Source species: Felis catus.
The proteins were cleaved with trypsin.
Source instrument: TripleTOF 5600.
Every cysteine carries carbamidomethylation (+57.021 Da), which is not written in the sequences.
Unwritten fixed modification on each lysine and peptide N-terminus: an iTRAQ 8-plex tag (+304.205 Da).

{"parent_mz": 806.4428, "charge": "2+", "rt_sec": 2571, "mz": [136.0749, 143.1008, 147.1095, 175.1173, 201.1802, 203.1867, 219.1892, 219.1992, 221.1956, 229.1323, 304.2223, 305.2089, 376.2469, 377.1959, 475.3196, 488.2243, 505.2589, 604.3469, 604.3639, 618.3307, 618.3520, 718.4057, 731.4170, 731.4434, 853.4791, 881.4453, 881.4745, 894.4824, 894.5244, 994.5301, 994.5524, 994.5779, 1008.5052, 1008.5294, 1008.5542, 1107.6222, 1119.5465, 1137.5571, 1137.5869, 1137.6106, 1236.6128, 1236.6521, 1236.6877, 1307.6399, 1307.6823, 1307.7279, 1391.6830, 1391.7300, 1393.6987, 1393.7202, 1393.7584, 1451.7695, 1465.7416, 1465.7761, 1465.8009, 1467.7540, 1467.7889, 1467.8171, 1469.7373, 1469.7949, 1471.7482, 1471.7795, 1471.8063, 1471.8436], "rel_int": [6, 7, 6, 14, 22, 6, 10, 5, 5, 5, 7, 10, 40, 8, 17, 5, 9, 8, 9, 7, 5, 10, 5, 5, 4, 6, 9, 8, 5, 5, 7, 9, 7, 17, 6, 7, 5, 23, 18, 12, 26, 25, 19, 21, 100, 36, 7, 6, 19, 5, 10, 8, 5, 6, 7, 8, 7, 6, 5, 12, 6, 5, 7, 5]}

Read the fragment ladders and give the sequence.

The precursor ion (m/z 806.4428, charge 2+) has a neutral mass of 1610.871 Da.

y series read C-terminus first; origin at water plus a proton (19.018):
y1 175.1173: +156.0995 = R
y3 377.1959: +202.0786 = a gap, perhaps A + M, or D + S, or T + T
y4 505.2589: +128.0630 = Q
y5 618.3307: +113.0718 = L/I
y6 731.4170: +113.0863 = L/I
y7 894.4824: +163.0654 = Y
y8 1008.5294: +114.0470 = N
y9 1137.5869: +129.0575 = E
y10 1236.6521: +99.0652 = V
Remainder from the last y ion to MH+: 375.23 = A with the terminal +304.21

Take a proton (1.007) as the start and read the b series from the N-terminus:
b1 376.2469: +375.2396 = A with the terminal +304.21
b2 475.3196: +99.0727 = V
b3 604.3639: +129.0443 = E
b4 718.4057: +114.0418 = N
b5 881.4745: +163.0688 = Y
b6 994.5524: +113.0779 = L/I
b7 1107.6222: +113.0698 = L/I

From these steps alone: AVENYLLQ[gap 202.0786]R. L is written for L/I.

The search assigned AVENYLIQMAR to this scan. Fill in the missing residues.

- MA: calculated 202.078, observed 202.0786
The whole peptide comes to 1610.876 Da, against 1610.871 measured.

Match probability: 0.99
Fragment annotation: 136.0749 is immonium Y; 175.1173 is y1; 229.1323 is y2-NH3; 376.2469 is b1; 377.1959 is y3; 475.3196 is b2; 488.2243 is y4-NH3; 505.2589 is y4; 604.3639 is b3; 618.3307 is y5; 718.4057 is b4; 731.4170 is y6; 881.4745 is b5; 894.4824 is y7; 994.5524 is b6; 1008.5294 is y8; 1107.6222 is b7; 1119.5465 is y9-H2O; 1137.5869 is y9; 1236.6521 is y10